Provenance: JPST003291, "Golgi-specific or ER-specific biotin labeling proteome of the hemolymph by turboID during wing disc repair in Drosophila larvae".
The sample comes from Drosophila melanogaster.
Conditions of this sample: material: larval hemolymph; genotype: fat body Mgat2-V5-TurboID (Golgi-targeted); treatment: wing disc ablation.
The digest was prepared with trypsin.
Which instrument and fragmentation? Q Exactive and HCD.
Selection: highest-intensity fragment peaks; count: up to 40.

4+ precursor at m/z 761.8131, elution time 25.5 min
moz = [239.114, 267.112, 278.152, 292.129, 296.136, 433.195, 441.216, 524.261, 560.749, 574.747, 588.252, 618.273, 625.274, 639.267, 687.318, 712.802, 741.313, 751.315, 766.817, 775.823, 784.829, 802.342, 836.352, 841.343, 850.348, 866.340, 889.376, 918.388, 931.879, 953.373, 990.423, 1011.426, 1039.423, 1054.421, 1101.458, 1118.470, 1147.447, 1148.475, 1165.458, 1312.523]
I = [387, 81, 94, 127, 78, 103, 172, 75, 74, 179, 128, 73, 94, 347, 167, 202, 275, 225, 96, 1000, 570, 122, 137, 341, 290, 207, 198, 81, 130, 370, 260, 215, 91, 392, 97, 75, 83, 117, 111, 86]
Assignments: 239.114 is b2; 278.152 is y2; 292.129 is internal YQ; 296.136 is b3; 433.195 is b4; 441.216 is y3; 574.747 is b10^2; 588.252 is y4; 618.273 is b6; 639.267 is b11^2; 687.318 is y5-64; 712.802 is b12^2; 741.313 is b13^2; 751.315 is y5; 775.823 is b14-18^2; 784.829 is b14^2; 802.342 is y6-64; 841.343 is b15-18^2; 850.348 is b15^2; 866.340 is y6; 889.376 is y7-64; 931.879 is b16^2; 953.373 is y7; 990.423 is y8-64; 1011.426 is b9; 1054.421 is y8; 1148.475 is b10; 1165.458 is y9-17
Best candidate: THGHGQTYEHEFGSMYQTSDYM[+15.9949]YMK (very high, 98%)
Mods: oxidation on M22
Formula: C132H182N34O44S3
Calculated mass: 3043.2211 Da
Matched intensity: 87%
Backbone bonds with an ion: 19 of 24
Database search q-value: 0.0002
Species: Drosophila melanogaster
Neutral mass: 3043.223 Da